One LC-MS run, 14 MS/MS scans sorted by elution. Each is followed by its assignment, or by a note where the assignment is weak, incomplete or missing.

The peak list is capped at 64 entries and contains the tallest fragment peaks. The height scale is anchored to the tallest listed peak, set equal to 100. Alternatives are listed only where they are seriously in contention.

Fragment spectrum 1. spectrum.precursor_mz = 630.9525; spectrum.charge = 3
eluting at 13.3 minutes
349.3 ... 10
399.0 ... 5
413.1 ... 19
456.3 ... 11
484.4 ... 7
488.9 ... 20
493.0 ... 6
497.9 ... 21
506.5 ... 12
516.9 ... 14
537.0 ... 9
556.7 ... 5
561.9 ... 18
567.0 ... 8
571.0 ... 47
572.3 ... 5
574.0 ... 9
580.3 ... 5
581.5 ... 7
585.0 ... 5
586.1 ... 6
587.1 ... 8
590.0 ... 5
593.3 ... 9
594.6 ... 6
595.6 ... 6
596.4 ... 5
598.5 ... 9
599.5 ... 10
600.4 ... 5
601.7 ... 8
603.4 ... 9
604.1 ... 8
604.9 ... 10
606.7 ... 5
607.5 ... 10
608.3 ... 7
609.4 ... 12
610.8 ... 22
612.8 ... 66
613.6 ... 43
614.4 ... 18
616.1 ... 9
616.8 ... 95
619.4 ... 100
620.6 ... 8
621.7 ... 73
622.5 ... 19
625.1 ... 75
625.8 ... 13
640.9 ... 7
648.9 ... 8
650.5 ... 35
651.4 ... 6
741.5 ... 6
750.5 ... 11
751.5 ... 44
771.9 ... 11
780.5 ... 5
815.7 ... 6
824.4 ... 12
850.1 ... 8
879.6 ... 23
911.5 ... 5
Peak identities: 349.3 = y3 +SSR | 506.5 = y4 +R(+0.98) | 593.3 = y5 +S | 650.5 = y6 +G | 751.5 = y7 +T | 879.6 = y8 +Q | 598.5 = y11(2+) +QST | 780.5 = y15(2+) | 824.4 = b8 | 911.5 = b9 +S | 456.3 = b9(2+) | 571.0 = b11(2+) +TQ | 621.7 = b12(2+) +T | 815.7 = b16(2+) | 497.9 = b10-18(2+) | 561.9 = b11-18(2+) | 850.1 = b17-18(2+) | 625.1 = prec-18(3+) | 651.4 = y6 M+1
Possible sequences:
#1 HGHSGYGQSTQTGSR(+0.98)SSR (good, 90%)

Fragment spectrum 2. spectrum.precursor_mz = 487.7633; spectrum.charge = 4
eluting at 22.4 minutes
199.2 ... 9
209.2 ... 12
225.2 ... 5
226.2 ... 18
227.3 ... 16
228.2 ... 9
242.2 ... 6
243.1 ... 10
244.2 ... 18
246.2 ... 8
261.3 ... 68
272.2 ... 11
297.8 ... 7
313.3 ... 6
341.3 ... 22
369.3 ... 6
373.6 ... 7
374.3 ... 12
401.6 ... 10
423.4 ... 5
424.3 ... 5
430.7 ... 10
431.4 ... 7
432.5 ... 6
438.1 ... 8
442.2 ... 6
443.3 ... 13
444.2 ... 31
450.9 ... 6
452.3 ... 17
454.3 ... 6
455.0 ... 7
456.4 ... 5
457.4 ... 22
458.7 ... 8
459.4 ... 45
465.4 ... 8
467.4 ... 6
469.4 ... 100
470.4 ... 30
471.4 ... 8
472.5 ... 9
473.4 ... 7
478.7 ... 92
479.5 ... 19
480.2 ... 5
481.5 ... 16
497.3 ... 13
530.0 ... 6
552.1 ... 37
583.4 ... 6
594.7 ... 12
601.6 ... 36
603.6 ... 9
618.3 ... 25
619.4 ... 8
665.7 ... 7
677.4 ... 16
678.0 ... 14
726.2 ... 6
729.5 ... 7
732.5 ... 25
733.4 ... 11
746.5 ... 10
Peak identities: 246.2 = y2 +VK | 618.3 = y5 +QED | 746.5 = y6 +Q | 677.4 = y12(2+) | 452.3 = y12(3+) | 726.2 = y13(2+) +P | 272.2 = b2 +DR | 369.3 = b3 +P | 497.3 = b4 +Q | 552.1 = b10(2+) | 601.6 = b11(2+) +V | 665.7 = b12(2+) +Q | 444.2 = b12(3+) | 244.2 = a2 | 341.3 = a3 | 619.4 = y5 M+1
Possible sequences:
#1 DRPQPPSKPVVQQEDVK isolated at M+1 (firm, 99%)

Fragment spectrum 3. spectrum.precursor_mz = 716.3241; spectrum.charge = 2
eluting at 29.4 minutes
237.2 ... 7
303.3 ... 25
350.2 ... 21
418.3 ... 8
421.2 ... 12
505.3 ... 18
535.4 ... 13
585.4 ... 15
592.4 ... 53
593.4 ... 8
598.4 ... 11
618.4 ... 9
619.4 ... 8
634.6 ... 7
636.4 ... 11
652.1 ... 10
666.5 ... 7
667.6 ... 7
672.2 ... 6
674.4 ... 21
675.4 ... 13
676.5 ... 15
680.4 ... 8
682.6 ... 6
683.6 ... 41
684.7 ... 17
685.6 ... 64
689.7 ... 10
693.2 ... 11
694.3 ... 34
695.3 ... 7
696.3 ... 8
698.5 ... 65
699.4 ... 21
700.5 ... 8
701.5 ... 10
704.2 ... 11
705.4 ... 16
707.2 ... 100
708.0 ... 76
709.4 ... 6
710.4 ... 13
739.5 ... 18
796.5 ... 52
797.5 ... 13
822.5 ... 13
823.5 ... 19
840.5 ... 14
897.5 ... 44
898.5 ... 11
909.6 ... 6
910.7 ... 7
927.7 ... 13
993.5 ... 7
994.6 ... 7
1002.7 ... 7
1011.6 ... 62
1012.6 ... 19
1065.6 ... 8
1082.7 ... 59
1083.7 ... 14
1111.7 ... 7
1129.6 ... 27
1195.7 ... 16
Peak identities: 303.3 = y2 +QR | 418.3 = y3 +D | 505.3 = y4 +S | 592.4 = y5 +S | 739.5 = y6 +F | 796.5 = y7 +G | 897.5 = y8 +T | 1011.6 = y9 +N | 1082.7 = y10 +A | 1195.7 = y11 +L | 598.4 = y11(2+) | 634.6 = b6 | 1012.6 = b10 | 993.5 = y9-18 | 1065.6 = y10-17 | 674.4 = b7-17 | 707.2 = prec-17(2+) | 593.4 = y5 M+1 | 797.5 = y7 M+1 | 898.5 = y8 M+1 | 1083.7 = y10 M+1
Possible sequences:
#1 M(+15.99)SLANTGFSSDQR isolated at M+2 (firm, 99%)

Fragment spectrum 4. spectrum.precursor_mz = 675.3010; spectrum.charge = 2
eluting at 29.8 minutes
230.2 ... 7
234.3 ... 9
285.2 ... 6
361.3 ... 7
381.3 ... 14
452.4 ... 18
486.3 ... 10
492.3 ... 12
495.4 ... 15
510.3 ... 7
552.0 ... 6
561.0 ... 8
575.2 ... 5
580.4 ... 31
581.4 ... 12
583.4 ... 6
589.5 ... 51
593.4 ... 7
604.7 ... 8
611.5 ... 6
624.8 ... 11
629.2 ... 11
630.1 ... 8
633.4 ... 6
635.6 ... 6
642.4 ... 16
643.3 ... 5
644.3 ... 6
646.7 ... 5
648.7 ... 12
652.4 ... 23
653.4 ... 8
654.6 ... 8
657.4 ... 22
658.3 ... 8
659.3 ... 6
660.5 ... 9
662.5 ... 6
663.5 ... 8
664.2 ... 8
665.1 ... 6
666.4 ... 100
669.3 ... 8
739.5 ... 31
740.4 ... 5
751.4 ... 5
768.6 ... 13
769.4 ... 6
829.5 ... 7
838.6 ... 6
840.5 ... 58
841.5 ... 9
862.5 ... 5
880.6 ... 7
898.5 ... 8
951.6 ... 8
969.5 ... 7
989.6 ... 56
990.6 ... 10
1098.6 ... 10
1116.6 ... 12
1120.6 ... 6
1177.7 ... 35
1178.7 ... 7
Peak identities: 234.3 = y2 +SK | 381.3 = y3 +F | 452.4 = y4 +A | 581.4 = y5 +E | 652.4 = y6 +A | 739.5 = y7 +S | 840.5 = y8 +T | 230.2 = b3 +TAG | 361.3 = b4 +M | 969.5 = y9-18 | 653.4 = y6 M+1 | 740.4 = y7 M+1 | 841.5 = y8 M+1
Possible sequences:
#1 TAGMM(+15.99)TSAEAFSK isolated at M+2 (good, 95%)
#2 TAGM(+15.99)MTSAEAFSK isolated at M+2 (speculative, 5%)
These differ only in where the modification sits.

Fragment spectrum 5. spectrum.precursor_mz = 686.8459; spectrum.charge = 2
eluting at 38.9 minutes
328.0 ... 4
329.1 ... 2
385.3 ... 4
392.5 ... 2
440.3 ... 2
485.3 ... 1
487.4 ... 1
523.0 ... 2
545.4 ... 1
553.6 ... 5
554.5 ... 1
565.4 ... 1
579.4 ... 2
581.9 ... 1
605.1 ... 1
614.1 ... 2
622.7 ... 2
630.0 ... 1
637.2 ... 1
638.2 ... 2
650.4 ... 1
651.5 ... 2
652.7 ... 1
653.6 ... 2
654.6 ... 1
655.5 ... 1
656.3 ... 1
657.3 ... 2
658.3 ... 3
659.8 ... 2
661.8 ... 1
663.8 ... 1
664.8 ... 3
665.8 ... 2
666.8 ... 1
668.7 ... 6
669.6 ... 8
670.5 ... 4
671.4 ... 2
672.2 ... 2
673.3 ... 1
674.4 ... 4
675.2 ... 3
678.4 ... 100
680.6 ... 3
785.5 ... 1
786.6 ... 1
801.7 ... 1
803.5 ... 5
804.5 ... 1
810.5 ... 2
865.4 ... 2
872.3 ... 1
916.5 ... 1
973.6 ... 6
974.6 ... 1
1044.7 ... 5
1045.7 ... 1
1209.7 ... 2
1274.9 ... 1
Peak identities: 674.4 = y5 | 803.5 = y6 +E | 973.6 = y8 +GL | 1044.7 = y9 +A | 523.0 = y9(2+) | 657.3 = y5-17 | 440.3 = b5-17 | 553.6 = b6-17 | 554.5 = b6-17 M+1 | 804.5 = y6 M+1 | 974.6 = y8 M+1 | 1045.7 = y9 M+1
Possible sequences:
#1 QSIAGLEENFHK (firm, 99%)
Termini: one end was not made by the enzyme

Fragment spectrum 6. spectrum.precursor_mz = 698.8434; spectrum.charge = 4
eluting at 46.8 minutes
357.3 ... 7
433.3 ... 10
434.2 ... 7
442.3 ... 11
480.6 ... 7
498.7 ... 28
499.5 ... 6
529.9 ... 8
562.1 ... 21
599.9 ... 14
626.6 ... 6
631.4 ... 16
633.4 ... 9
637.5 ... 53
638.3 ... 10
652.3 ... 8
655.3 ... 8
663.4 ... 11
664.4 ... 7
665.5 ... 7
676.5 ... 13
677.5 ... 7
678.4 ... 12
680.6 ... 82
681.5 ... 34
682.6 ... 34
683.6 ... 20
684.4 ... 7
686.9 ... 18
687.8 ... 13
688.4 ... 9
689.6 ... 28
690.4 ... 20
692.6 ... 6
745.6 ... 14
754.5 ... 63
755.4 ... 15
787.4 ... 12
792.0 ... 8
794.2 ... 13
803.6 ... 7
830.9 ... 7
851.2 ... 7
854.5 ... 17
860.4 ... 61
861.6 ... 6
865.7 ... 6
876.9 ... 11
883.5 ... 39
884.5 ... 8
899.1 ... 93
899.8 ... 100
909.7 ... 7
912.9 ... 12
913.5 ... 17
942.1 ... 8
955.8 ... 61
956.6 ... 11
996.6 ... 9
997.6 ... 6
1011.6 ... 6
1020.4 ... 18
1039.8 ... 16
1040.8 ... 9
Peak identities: 754.5 = y20(3+) | 745.6 = b13(2+) | 794.2 = b14(2+) +P | 562.1 = b15(3+) +P | 899.1 = b16(2+) +I | 599.9 = b16(3+) | 955.8 = b17(2+) +I | 1020.4 = b18(2+) +E | 680.6 = b18(3+) | 1039.8 = b19-18(2+) | 637.5 = b11(2+) or b17(3+)
Possible sequences:
#1 TILSDDWKDAKTDPPIIEGNM(+15.99)ESAK isolated at M+2 (tentative, 60%)

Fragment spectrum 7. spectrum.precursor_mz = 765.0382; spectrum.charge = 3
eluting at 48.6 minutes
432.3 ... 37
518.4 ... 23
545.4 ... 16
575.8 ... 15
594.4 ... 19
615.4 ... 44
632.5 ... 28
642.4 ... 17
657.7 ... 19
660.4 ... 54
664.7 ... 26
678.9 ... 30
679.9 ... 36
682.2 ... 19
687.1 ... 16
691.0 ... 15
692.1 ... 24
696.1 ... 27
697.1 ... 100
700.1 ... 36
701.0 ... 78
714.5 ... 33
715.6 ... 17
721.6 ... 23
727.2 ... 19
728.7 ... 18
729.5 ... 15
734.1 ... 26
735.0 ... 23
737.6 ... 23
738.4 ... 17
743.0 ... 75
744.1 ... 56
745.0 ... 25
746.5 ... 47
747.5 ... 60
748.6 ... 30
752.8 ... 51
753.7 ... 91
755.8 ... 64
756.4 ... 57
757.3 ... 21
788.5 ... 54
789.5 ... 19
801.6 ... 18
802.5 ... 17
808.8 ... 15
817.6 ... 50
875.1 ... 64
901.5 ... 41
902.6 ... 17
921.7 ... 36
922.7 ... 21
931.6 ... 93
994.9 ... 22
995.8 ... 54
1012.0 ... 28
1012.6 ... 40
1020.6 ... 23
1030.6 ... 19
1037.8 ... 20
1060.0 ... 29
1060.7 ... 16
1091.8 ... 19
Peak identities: 432.3 = y3 +QER | 545.4 = y4 +L | 660.4 = y5 +D | 788.5 = y6 +Q | 901.5 = y7 +L | 1030.6 = y8 +E | 1020.6 = b9 | 696.1 = b12(2+) +QLE | 752.8 = b13(2+) +L | 642.4 = y5-18 | 687.1 = y11(2+) or b12-18(2+) | 789.5 = y6 M+1 | 902.6 = y7 M+1
Possible sequences:
#1 AAM(+15.99)TEHYVTQLELQDLQER isolated at M+2 (firm, 98%)

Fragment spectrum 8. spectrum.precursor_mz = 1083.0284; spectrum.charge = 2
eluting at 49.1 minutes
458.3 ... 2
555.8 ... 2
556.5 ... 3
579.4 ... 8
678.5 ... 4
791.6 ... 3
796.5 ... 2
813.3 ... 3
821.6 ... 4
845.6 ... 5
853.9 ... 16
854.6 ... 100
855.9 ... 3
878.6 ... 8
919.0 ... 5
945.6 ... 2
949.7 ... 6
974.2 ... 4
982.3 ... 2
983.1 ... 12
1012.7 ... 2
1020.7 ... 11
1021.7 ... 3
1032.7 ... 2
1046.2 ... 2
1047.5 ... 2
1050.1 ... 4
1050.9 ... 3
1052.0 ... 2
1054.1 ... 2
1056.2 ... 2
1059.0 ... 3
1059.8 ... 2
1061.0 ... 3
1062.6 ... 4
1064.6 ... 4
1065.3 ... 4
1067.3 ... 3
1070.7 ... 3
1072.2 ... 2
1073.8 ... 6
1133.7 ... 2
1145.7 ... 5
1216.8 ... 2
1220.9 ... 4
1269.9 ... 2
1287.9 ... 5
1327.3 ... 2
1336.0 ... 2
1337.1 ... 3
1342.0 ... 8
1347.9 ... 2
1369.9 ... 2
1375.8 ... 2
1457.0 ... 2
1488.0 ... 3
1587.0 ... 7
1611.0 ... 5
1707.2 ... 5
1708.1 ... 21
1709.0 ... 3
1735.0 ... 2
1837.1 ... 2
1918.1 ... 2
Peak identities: 579.4 = y5 | 678.5 = y6 +V | 791.6 = y7 +L | 878.6 = y8 +S | 949.7 = y9 +A | 1020.7 = y10 +A | 1133.7 = y11 +I | 1220.9 = y12 +S | 853.9 = y17(2+) | 458.3 = b4 | 796.5 = b8 | 1021.7 = y10 M+1
Possible sequences:
#1 TVQEPPGSM(+15.99)SIAASLVSEDTK isolated at M+2 (good, 95%)

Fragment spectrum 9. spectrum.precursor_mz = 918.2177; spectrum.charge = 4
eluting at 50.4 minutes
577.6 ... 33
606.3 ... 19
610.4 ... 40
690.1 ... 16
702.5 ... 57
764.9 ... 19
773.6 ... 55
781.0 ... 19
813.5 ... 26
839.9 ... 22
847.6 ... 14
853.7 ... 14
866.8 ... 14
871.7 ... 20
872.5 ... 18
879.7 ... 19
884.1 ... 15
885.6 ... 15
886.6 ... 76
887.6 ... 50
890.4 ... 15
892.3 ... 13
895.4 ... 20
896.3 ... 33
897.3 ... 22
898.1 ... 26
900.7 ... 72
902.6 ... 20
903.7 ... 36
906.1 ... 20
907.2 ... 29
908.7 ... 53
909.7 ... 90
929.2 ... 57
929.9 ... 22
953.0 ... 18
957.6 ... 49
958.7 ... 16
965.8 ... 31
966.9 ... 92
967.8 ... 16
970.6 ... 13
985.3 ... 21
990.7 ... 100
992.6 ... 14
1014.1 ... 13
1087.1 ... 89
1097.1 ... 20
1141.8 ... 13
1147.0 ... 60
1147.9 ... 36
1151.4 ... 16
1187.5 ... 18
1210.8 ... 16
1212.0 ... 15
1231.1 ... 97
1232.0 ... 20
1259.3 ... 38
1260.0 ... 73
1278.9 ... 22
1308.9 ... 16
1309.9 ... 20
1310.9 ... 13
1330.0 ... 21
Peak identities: 702.5 = y6 | 773.6 = y7 +A | 886.6 = y8 +I | 957.6 = y9 +A | 577.6 = y11(2+) +PV | 1210.8 = y12 +G | 690.1 = y14(2+) +PA | 879.7 = y17(2+) +HQN | 1147.0 = b21(2+) | 1231.1 = b23(2+) +PA | 1259.3 = b24(2+) +G | 929.2 = b27(3+) +PVA | 966.9 = b28(3+) +I | 887.6 = y8 M+1 | 958.7 = y9 M+1 | 1212.0 = y12 M+1
Possible sequences:
#1 VEAIPN(+0.98)SKSEEETSPLVTHQNPAGPVAIAPELESK (tentative, 45%)
#2 VEAIPNSKSEEETSPLVTHQN(+0.98)PAGPVAIAPELESK (speculative, 20%)
These differ only in where the modification sits.

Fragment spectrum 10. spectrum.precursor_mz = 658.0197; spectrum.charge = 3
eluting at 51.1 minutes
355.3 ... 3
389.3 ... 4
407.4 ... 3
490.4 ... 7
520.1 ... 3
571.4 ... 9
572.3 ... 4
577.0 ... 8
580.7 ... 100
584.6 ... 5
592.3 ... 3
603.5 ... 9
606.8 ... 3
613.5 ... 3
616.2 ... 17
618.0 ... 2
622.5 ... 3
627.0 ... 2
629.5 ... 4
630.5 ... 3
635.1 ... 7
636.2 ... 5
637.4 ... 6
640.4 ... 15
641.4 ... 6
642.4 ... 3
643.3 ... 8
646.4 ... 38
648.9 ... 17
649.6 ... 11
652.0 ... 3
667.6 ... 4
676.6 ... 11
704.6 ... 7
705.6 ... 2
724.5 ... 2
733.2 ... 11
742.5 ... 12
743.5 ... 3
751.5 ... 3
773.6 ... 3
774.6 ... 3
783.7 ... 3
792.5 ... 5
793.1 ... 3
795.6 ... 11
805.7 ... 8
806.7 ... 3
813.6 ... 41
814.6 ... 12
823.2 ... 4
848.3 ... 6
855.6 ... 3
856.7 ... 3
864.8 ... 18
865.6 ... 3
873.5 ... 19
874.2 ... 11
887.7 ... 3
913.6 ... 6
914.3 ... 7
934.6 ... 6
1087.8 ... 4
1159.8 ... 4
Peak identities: 389.3 = y3 +EIK | 490.4 = y4 +T | 603.5 = y5 +I | 704.6 = y6 +T | 805.7 = y7 +T | 934.6 = y8 +E | 1159.8 = y10 +PQ | 580.7 = y10(2+) | 616.2 = y11(2+) +A | 823.2 = y15(2+) | 873.5 = y16(2+) +T | 629.5 = b6 | 742.5 = b7 +L | 813.6 = b8 +A | 792.5 = b15(2+) | 913.6 = b17(2+) +EI | 571.4 = y10-18(2+) | 864.8 = y16-18(2+) | 724.5 = b7-18 | 795.6 = b8-18 | 676.6 = b13-18(2+) | 733.2 = b14-18(2+) | 705.6 = y6 M+1 | 743.5 = b7 M+1 | 806.7 = y7 M+1 | 814.6 = b8 M+1
Possible sequences:
#1 IITN(+0.98)GELAPQETTITEIK (good, 95%)

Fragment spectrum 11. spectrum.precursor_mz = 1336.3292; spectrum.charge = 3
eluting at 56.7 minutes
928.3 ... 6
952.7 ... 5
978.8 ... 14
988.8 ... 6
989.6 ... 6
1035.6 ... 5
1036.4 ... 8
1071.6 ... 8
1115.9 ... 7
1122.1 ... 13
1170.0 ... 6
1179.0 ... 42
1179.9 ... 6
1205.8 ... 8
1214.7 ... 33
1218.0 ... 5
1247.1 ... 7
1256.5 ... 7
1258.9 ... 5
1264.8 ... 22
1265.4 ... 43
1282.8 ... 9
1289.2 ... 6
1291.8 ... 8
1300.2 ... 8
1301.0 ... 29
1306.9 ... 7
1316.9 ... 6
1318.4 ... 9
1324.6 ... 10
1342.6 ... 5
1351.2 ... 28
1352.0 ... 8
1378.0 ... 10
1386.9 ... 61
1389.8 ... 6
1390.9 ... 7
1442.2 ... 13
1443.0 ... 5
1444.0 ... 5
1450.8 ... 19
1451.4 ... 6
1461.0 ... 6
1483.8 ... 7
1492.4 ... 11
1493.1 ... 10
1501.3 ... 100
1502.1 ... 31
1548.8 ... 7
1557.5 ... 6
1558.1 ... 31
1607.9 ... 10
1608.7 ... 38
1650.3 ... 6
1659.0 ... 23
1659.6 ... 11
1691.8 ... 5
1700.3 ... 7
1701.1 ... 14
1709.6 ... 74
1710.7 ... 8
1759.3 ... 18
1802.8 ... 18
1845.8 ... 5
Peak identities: 1036.4 = y18(2+) | 1071.6 = y19(2+) +A | 1122.1 = y20(2+) +T | 1179.0 = y21(2+) +N | 1214.7 = y22(2+) +A | 1265.4 = y23(2+) +T | 1301.0 = y24(2+) +A | 1351.2 = y25(2+) +T | 1386.9 = y26(2+) +A | 1501.3 = y28(2+) +TQ | 1558.1 = y29(2+) +I | 1608.7 = y30(2+) +T | 1659.0 = y31(2+) +T | 1709.6 = y32(2+) +T | 1759.3 = y33(2+) +V | 1802.8 = y34(2+) +S | 1845.8 = y35(2+) +S | 1282.8 = y11-17 | 1291.8 = y24-18(2+) | 1492.4 = y28-18(2+) | 1442.2 = y27-17(2+) or y27-18(2+) | 1450.8 = y27(2+) or a15
Possible sequences:
#1 TNTSSVTTTITQATATANTANTEN(+0.98)SPQALHNSQFLLTR (speculative, 30%)
#2 TNTSSVTTTITQATATANTAN(+0.98)TENSPQALHNSQFLLTR (speculative, 25%)
#3 TNTSSVTTTITQATATANTANTENSPQALHN(+0.98)SQFLLTR (speculative, 15%)
#4 TNTSSVTTTITQATATANTANTENSPQ(+0.98)ALHNSQFLLTR (speculative, 10%)
These differ only in where the modification sits.

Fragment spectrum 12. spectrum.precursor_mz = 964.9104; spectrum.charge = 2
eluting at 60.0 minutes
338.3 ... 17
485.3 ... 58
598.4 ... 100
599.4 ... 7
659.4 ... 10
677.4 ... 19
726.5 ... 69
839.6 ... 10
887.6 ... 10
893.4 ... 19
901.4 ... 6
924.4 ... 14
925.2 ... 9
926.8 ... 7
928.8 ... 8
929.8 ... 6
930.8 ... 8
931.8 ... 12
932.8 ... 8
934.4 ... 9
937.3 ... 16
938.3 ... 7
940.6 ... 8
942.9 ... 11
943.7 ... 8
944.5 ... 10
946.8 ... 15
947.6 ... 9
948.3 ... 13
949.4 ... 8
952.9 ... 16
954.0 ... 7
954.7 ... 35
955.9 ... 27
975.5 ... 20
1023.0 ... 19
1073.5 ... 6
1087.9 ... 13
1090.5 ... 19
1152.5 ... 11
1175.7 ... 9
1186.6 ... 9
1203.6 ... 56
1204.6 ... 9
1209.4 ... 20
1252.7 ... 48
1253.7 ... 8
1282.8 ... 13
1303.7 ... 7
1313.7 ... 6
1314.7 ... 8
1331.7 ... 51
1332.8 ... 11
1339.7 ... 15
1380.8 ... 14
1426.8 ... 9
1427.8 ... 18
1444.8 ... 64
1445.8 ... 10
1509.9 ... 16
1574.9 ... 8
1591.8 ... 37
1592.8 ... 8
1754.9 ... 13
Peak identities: 338.3 = y2 +YR | 485.3 = y3 +F | 598.4 = y4 +L | 726.5 = y5 +Q | 839.6 = y6 +L | 954.7 = y7 +D | 1252.7 = y9 +C[+47.9847]M[+15.9949] | 1380.8 = y10 +Q | 1509.9 = y11 +E | 677.4 = b5 | 975.5 = b7 +C[+47.9847]M[+15.9949] | 1090.5 = b8 +D | 1203.6 = b9 +L | 1331.7 = b10 +Q | 1444.8 = b11 +L | 1591.8 = b12 +F | 1754.9 = b13 +Y | 659.4 = b5-18 | 1073.5 = b8-17 | 1186.6 = b9-17 | 1313.7 = b10-18 | 1314.7 = b10-17 | 1426.8 = b11-18 | 1574.9 = b12-17 | 1303.7 = a10 | 955.9 = prec-18(2+) | 599.4 = y4 M+1 | 1204.6 = b9 M+1 | 1253.7 = y9 M+1 | 1332.8 = b10 M+1 | 1445.8 = b11 M+1 | 1592.8 = b12 M+1
Possible sequences:
#1 QQYEQC[+47.9847]M[+15.9949]DLQLFYR (tentative, 40%)

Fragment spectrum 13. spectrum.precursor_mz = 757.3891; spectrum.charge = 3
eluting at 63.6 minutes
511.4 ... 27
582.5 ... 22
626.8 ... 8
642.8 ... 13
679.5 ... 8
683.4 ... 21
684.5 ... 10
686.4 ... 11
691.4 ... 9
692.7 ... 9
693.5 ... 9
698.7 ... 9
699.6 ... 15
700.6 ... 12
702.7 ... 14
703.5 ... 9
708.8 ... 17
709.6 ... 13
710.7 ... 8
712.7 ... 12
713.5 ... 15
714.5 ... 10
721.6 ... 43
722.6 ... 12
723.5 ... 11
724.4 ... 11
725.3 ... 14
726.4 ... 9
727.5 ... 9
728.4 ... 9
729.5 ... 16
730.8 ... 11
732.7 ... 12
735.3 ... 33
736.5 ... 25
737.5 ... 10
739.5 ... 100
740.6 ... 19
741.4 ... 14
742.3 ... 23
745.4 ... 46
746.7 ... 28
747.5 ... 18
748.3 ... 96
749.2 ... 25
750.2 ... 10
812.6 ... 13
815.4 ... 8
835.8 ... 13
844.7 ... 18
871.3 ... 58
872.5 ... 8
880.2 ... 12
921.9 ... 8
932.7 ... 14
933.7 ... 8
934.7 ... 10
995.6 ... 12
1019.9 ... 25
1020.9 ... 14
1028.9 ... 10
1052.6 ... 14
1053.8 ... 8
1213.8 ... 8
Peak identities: 511.4 = y5 | 582.5 = y6 +A | 683.4 = y7 +T | 812.6 = y8 +E | 871.3 = y17(2+) | 921.9 = y18(2+) +T | 1028.9 = y20(2+) +TL | 713.5 = b7 | 729.5 = b14(2+) | 844.7 = b16(2+) +ET | 880.2 = b17(2+) +A | 995.6 = y10-17 | 684.5 = y7 M+1
Possible sequences:
#1 NVTLTLAEEASQEAETAPLGPK isolated at M+1 (good, 90%)

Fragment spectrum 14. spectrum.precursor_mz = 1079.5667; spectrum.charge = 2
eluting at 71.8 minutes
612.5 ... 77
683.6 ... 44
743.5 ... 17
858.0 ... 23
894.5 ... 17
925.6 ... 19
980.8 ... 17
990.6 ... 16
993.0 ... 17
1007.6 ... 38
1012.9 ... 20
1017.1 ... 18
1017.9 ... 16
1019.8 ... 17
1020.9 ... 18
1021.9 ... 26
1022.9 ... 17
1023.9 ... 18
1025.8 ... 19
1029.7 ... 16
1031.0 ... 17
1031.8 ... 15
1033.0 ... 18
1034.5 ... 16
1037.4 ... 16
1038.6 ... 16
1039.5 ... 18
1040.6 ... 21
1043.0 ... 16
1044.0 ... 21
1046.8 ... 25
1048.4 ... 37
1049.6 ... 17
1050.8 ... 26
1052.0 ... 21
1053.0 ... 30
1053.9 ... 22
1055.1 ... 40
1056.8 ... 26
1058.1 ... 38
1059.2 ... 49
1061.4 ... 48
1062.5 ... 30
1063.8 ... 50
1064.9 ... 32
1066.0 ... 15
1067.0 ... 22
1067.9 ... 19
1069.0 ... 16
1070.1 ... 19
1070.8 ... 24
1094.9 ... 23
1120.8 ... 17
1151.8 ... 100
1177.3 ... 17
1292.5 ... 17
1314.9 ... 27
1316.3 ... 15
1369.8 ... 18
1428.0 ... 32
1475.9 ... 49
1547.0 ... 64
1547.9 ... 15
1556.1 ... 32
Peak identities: 612.5 = y5 | 683.6 = y6 +A | 1094.9 = y10 | 1151.8 = y11 +G | 1314.9 = y12 +Y | 1428.0 = y13 +L | 1556.1 = y14 +Q | 1007.6 = b8 | 1475.9 = b13 | 1547.0 = b14 +A | 980.8 = y9-17 | 990.6 = b8-17 | 1070.8 = prec-18(2+) | 1547.9 = b14 M+1
Possible sequences:
#1 C[+47.9847]LPQIQLYGPTNVAPIINR (speculative, 35%)

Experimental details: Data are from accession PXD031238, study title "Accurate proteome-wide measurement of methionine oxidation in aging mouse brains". The material is from Mus musculus. Recorded for this sample: strain: C57BL/6; material: brain cortex. Enzyme: trypsin. The instrument was Orbitrap Fusion Lumos, and the fragmentation method was CID. Low-resolution MS/MS; allow 0.5 m/z on fragment masses.